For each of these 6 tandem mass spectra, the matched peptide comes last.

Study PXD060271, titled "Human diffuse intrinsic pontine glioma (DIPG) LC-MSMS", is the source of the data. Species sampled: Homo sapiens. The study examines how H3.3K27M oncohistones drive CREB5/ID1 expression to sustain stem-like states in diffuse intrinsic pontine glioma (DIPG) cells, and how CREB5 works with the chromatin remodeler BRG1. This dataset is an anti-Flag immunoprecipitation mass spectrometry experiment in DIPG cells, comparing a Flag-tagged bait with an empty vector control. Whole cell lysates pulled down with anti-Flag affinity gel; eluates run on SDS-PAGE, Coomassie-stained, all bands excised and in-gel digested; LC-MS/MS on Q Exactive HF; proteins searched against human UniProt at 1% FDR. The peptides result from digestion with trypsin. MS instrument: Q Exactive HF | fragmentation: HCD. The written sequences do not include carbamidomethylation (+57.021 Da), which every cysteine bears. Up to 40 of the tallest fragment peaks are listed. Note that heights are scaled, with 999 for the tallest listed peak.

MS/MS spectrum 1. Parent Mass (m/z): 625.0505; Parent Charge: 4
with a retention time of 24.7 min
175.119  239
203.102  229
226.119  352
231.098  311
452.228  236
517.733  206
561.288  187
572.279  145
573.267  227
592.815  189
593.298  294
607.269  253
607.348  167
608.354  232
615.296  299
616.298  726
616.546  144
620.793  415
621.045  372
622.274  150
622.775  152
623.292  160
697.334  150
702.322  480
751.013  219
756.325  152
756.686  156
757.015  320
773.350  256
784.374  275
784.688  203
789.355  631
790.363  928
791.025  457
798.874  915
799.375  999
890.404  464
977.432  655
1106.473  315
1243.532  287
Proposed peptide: KTEEGNNKPQKHESTSSYNYR
Reliability: 0.99
Chemical formula: C104H161N33O39
Theoretical neutral mass: 2496.1629 Da
Taxon: Homo sapiens
Matched peaks: {"y1+": 175.119, "y3+": 452.228, "y4+": 615.296, "y5+": 702.322, "y6+": 789.355, "y7+": 890.404, "y8+": 977.432, "y9+": 1106.473, "y10+": 1243.532, "y10++": 622.274, "y13++": 798.874, "y19+++": 756.686, "y20+++": 790.363, "b7+": 773.350, "b7-NH3+": 756.325, "p-NH3++++": 620.793, "int. TE-CO": 203.102, "int. PQ": 226.119, "int. TE": 231.098, "p-NH3++++ M+1": 621.045, "y10++ M+1": 622.775, "y19+++ M+1": 757.015, "y13++ M+1": 799.375}

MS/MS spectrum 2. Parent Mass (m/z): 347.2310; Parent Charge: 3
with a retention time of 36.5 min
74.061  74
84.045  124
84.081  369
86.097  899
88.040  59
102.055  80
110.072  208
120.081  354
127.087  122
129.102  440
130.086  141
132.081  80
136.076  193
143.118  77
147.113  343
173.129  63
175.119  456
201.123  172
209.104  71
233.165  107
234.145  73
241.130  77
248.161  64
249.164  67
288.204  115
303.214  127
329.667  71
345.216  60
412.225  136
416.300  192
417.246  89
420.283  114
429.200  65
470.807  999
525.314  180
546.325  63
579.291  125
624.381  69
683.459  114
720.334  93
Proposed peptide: VTRPAVLKR
Reliability: 0.99
Chemical formula: C46H86N16O11
Theoretical neutral mass: 1038.6662 Da
Taxon: Homo sapiens
Matched peaks: {"y1+": 175.119, "y2+": 303.214, "y3+": 416.300, "y6+": 683.459, "y7++": 420.283, "y8++": 470.807, "b2+": 201.123, "b5+": 525.314, "b6+": 624.381, "a2+": 173.129, "immonium T": 74.061, "immonium K-NH3": 84.081, "immonium L/I": 86.097}

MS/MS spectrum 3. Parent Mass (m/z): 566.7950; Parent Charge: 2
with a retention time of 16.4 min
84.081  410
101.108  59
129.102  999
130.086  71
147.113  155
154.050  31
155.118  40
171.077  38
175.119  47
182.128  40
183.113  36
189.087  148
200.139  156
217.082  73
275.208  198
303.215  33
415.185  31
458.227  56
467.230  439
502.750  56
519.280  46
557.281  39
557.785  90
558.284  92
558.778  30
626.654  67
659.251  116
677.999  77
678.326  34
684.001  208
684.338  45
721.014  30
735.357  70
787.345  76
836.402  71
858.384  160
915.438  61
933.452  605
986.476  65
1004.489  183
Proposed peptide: KAPTTDEDKK
Reliability: 0.99
Chemical formula: C47H81N13O19
Theoretical neutral mass: 1131.5772 Da
Matched peaks: {"y1+": 147.113, "y2+": 275.208, "y4+": 519.280, "y6+": 735.357, "y7+": 836.402, "y8+": 933.452, "y8++": 467.230, "y9+": 1004.489, "y9++": 502.750, "b2+": 200.139, "b8+": 858.384, "b9+": 986.476, "y1-H2O+": 129.102, "y1-NH3+": 130.086, "y8-H2O+": 915.438, "y8-H2O++": 458.227, "b2-H2O+": 182.128, "b2-NH3+": 183.113, "a1+": 101.108, "p-H2O++": 557.785, "p-NH3++": 558.284, "int. TD-CO": 189.087, "int. TD": 217.082, "int. PTTD": 415.185, "int. PTTDED": 659.251, "immonium K-NH3": 84.081}

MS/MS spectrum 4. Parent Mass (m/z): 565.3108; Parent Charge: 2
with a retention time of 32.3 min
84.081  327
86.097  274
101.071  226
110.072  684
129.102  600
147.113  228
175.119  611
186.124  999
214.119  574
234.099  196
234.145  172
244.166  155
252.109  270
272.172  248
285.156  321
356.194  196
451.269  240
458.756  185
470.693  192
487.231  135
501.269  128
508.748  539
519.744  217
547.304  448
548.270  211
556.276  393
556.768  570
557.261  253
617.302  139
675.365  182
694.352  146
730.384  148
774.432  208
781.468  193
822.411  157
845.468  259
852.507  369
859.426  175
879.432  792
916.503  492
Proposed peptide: NVAAVQPM[Oxidation]KR
Reliability: 0.99
Chemical formula: C47H84N16O14S
Theoretical neutral mass: 1128.6074 Da
Taxon: Homo sapiens
Matched peaks: {"y1+": 175.119, "y4+": 547.304, "y5+": 675.365, "y6+": 774.432, "y7+": 845.468, "y8+": 916.503, "y8++": 458.756, "b2+": 214.119, "b3+": 285.156, "b4+": 356.194, "y7-CH4SO+": 781.468, "y8-CH4SO+": 852.507, "a2+": 186.124, "immonium K-NH3": 84.081, "immonium Q": 101.071}

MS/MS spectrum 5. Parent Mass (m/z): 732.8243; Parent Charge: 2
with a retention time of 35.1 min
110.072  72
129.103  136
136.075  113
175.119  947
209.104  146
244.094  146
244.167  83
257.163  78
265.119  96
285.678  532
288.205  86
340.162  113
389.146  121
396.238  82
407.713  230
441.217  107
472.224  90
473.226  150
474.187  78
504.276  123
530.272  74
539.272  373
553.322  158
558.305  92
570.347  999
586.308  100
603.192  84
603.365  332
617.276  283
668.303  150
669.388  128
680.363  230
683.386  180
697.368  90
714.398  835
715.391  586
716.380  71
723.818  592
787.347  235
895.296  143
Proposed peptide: EYNEDEDPAARR
Reliability: 0.90
Chemical formula: C59H89N19O25
Theoretical neutral mass: 1463.6277 Da
Taxon: Homo sapiens
Matched peaks: {"y1+": 175.119, "y5+": 570.347, "y7++": 407.713, "y11++": 668.303, "b7+": 895.296, "y5-NH3+": 553.322, "b3-H2O+": 389.146, "a2+": 265.119, "p-H2O++": 723.818, "int. PAAR": 396.238, "immonium Y": 136.075}

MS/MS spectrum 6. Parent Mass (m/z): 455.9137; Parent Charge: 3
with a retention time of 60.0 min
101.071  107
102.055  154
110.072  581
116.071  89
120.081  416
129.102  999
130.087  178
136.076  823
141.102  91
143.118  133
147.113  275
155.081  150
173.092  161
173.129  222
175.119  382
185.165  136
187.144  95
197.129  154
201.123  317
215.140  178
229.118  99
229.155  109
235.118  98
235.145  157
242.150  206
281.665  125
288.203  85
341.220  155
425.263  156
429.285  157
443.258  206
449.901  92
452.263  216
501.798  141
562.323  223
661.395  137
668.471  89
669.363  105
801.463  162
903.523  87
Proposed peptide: EAYVELVHHIR
Reliability: 0.99
Chemical formula: C62H96N18O17
Theoretical neutral mass: 1364.7201 Da
Taxon: Homo sapiens
Matched peaks: {"y1+": 175.119, "y2+": 288.203, "y3+": 425.263, "y4+": 562.323, "y4++": 281.665, "y5+": 661.395, "y7+": 903.523, "y7++": 452.263, "y8++": 501.798, "y7-H2O++": 443.258, "a1+": 102.055, "a2+": 173.092, "int. VE-CO": 201.123, "int. VE": 229.118, "immonium H": 110.072, "immonium Y": 136.076}